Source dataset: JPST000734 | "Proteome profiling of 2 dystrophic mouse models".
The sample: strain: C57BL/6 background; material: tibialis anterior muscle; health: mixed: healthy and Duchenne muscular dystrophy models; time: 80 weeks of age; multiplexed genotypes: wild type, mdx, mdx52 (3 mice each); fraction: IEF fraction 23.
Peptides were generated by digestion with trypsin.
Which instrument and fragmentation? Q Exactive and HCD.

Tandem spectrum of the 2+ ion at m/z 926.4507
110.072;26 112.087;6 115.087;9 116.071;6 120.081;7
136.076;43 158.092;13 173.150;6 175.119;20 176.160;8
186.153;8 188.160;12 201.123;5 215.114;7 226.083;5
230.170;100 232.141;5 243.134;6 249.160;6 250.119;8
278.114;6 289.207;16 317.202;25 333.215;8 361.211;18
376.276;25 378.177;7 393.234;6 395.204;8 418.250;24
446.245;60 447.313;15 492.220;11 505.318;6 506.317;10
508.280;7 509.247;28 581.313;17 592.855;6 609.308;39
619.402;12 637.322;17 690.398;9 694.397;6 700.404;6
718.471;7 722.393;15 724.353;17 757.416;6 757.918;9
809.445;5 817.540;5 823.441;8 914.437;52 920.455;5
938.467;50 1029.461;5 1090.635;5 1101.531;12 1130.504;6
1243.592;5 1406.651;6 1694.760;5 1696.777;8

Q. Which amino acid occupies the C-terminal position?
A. Arginine, symbol R.

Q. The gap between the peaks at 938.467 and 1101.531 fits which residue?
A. The observed gap, 163.064, agrees with the residue mass of tyrosine (Y), 163.063.

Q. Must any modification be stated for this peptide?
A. Yes. To be listed: a TMT 6/10/11-plex tag on the N-terminus.

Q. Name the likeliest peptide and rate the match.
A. [TMT6plex]-SEYLTDYLENYGR
How sure: high, 99%

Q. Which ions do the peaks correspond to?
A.
| m/z | ion |
|---|---|
| 112.09 | Imm-R-NH3 |
| 136.08 | Imm-Y |
| 158.09 | y1-NH3+ |
| 175.12 | y1+ |
| 215.11 | y2-NH3+ |
| 230.17 | intact tag |
| 232.14 | y2+ |
| 243.13 | internal LE |
| 250.12 | internal NY-CO |
| 278.11 | internal NY |
| 289.21 | a1+ |
| 317.20 | b1+ |
| 378.18 | y3-NH3+ |
| 395.20 | y3+ |
| 418.25 | a2+ |
| 446.25 | b2+ |
| 492.22 | y4-NH3+ |
| 509.25 | y4+ |
| 581.31 | a3+ |
| 609.31 | b3+ |
| 694.40 | a4+ |
| 722.39 | b4+ |
| 823.44 | b5+ |
| 914.44 | y7+ |
| 920.46 | b6-H2O+ |
| 938.47 | b6+ |
| 1029.46 | y8+ |
| 1101.53 | b7+ |
| 1130.50 | y9+ |
| 1243.59 | y10+ |
| 1406.65 | y11+ |